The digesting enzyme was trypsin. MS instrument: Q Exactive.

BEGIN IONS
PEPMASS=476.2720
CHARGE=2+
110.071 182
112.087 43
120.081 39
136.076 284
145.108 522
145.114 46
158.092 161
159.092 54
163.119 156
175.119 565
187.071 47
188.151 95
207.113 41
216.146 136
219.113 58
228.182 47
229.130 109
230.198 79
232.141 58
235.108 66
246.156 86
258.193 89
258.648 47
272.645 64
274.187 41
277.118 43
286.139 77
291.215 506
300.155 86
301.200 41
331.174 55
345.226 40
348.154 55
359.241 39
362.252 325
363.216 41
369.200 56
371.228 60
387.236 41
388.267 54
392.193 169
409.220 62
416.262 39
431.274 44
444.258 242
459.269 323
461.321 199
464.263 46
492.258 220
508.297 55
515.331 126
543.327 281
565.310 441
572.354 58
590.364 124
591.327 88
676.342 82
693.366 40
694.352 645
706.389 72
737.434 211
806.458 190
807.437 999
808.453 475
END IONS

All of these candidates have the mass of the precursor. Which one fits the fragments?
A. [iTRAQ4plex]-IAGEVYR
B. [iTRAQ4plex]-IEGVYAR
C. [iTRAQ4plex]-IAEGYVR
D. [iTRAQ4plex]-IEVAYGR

B, namely [iTRAQ4plex]-IEGVYAR.

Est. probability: 99%
Peak annotations: 112.087 = imm. R-NH3, 136.076 = imm. Y, 145.108 = intact tag, 158.092 = y1-NH3, 175.119 = y1, 229.130 = y2-NH3, 230.198 = a1, 246.156 = y2, 258.193 = b1, 286.139 = internal-EGV, 359.241 = a2, 387.236 = b2, 392.193 = y3-NH3, 409.220 = y3, 416.262 = a3, 444.258 = b3, 515.331 = a4, 543.327 = b4, 565.310 = y5, 676.342 = y6-H2O, 694.352 = y6, 706.389 = b5